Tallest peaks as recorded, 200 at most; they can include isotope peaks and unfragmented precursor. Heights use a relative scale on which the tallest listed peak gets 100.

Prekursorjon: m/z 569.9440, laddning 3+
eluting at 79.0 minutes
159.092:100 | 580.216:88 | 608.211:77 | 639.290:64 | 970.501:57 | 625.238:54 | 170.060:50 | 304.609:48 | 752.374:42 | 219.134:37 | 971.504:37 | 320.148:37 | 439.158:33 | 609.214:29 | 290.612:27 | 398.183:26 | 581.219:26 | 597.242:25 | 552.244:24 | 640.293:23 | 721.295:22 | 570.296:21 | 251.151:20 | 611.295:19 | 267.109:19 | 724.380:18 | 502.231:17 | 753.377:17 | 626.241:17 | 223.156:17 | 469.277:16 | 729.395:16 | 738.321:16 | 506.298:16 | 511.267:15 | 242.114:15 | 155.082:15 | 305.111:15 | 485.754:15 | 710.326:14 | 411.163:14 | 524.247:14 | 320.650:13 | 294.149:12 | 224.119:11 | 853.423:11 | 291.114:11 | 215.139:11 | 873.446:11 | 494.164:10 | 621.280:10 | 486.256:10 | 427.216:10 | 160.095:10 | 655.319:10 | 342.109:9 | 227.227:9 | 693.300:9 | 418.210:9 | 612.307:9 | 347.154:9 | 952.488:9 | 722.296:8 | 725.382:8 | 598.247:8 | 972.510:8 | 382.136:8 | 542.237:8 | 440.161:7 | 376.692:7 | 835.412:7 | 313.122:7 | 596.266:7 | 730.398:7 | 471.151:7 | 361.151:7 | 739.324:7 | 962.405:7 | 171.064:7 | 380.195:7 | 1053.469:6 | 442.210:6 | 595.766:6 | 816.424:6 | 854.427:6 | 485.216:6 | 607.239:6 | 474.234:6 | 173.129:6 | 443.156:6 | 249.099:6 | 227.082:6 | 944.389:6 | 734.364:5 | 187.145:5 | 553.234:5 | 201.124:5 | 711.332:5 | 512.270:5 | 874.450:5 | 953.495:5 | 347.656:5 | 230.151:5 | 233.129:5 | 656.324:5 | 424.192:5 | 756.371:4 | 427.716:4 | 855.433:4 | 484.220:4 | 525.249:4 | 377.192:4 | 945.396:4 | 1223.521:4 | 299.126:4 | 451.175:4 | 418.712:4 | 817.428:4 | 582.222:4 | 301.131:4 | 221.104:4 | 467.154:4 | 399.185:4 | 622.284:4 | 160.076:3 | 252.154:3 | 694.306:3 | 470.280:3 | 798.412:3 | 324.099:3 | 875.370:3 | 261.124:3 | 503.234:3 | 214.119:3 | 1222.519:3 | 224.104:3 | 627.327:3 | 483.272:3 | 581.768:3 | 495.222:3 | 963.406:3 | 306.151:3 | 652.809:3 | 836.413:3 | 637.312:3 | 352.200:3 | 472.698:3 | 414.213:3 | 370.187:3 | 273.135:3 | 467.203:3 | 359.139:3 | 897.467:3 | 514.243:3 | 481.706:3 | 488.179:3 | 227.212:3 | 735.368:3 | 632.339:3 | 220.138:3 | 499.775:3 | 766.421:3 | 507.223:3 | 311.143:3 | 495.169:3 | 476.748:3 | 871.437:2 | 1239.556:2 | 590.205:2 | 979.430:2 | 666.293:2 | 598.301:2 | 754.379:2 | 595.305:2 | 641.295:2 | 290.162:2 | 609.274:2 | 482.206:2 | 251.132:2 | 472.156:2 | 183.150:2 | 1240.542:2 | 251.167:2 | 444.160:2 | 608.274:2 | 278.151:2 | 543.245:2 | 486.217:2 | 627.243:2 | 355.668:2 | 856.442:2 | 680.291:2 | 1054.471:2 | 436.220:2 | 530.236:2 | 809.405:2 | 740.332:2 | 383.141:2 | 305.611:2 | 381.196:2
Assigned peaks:
219.134: y2 +TV
469.277: y4 +HI
632.339: y5 +Y
729.395: y6 +P
816.424: y7 +S
873.446: y8 +G
970.501: y9 +P
485.754: y9++
359.139: b3 +WGD
488.179: b4 +E
625.238: b5 +H
313.122: b5++
738.321: b6 +I
979.430: b9 +PGS
1239.556: b11 +PY
201.124: y2-H2O
798.412: y7-H2O
952.488: y9-H2O
476.748: y9-H2O++
597.242: a5
710.326: a6
224.104: int PGS-H2O
242.114: int PGS
352.200: int HIT
380.195: int EHI
382.136: int DEH
398.183: int PYH
414.213: int YHI
439.158: int GDEH
485.216: int SPYH
495.222: int DEHI
502.231: int PGSPY
511.267: int PYHI
639.290: int PGSPYH
159.092: imm(W)
160.095: imm(W) M+1
220.138: y2 M+1
381.196: int EHI M+1
383.141: int DEH M+1
399.185: int PYH M+1
440.161: int GDEH M+1
470.280: y4 M+1
486.217: int SPYH M+1
486.256: y9++ M+1
503.234: int PGSPY M+1
512.270: int PYHI M+1
598.247: a5 M+1
626.241: b5 M+1
627.243: b5 M+2
640.293: int PGSPYH M+1
641.295: int PGSPYH M+2
711.332: a6 M+1
730.398: y6 M+1
739.324: b6 M+1
740.332: b6 M+2
817.428: y7 M+1
874.450: y8 M+1
953.495: y9-H2O M+1
971.504: y9 M+1
972.510: y9 M+2
Rank 1: WGDEHIPGSPYHITV 99%
Mods: none; Calculated monoisotopic mass: 1706.8053 Da; Precursor error: +2.9 ppm; Intensity explained: 39%; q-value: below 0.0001; Organism: Danio rerio

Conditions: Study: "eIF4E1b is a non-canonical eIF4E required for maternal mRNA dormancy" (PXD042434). The sample analysed here came from Danio rerio. Enzymatic digestion was performed using trypsin. Which fragmentation method? HCD.